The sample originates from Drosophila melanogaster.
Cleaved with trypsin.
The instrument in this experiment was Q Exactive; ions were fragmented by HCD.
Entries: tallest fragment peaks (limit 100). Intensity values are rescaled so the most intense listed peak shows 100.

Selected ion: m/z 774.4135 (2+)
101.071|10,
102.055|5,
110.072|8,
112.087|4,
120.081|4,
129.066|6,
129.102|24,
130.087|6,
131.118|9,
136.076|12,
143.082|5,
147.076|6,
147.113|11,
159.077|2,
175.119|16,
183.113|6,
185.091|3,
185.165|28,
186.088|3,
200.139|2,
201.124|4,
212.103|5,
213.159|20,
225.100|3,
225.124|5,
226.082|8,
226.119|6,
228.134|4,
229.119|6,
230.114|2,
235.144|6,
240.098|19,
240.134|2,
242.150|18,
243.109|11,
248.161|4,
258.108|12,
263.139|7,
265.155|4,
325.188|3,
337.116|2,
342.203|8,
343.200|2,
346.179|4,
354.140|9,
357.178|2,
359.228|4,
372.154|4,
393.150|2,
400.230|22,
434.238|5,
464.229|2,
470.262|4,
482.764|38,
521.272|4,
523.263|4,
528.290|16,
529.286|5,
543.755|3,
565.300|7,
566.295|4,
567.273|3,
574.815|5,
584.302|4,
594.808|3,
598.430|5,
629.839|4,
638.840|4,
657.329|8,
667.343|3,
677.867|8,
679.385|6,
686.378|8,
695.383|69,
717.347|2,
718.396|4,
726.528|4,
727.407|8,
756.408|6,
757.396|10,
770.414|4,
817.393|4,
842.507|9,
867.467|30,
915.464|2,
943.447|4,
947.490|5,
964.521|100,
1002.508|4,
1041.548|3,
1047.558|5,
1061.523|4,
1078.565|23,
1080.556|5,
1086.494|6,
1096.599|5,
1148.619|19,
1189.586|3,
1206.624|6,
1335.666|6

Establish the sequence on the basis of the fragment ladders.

Neutral mass 1546.812 Da (precursor m/z 774.4135, 2+).

y ladder, read from the C-terminal end, beginning with water plus a proton (19.018):
y1 175.119: +156.101 = R
y3 400.230: +225.111 = a gap that could be P + Q
y4 528.290: +128.060 = Q
y5 657.329: +129.039 = E
y6 770.414: +113.085 = L/I
y7 867.467: +97.053 = P
y8 964.521: +97.054 = P
y9 1078.565: +114.044 = N
y10 1206.624: +128.059 = Q
y11 1335.666: +129.042 = E
The gap from the last y ion to the whole peptide (MH+) is 212.15, which corresponds to a gap that could be L/I + V

The b-ion series, read from the N-terminus, with a start of 1.007 (one proton):
b2 213.159: +212.152 = a gap that could be L/I + V
b3 342.203: +129.044 = E
b4 470.262: +128.059 = Q
b5 584.302: +114.040 = N

Putting the steps together: {212.152}EQNPPLEQ{225.111}R. This is not a full sequence. Each L may be isoleucine.

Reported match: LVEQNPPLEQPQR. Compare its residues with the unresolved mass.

212.152 = LV (calculated 212.152)
225.111 = PQ (calculated 225.111)
The peptide's calculated mass is 1546.810 Da.

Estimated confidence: 0.99
Fragment annotation:
ion	m/z
y1	175.119
y3	400.230
y4	528.290
y5	657.329
y6	770.414
y7	867.467
y7++	434.238
y8	964.521
y8++	482.764
y9	1078.565
y10	1206.624
y11	1335.666
b2	213.159
b3	342.203
b4	470.262
b5	584.302
y8-NH3	947.490
y10-NH3	1189.586
y10-H2O++	594.808
b5-H2O	566.295
b5-NH3	567.273
a2	185.165
internal VE-CO	201.124
internal NP	212.103
internal QP	226.119
internal VE	229.119
internal EQ-CO	230.114
internal EQ-H2O	240.098
internal QN	243.109
internal EQ	258.108
internal EQN-H2O	354.140
internal VEQ	357.178
internal EQN	372.154
internal PPLEQ	565.300
imm Q	101.071
imm E	102.055
imm R-NH3	112.087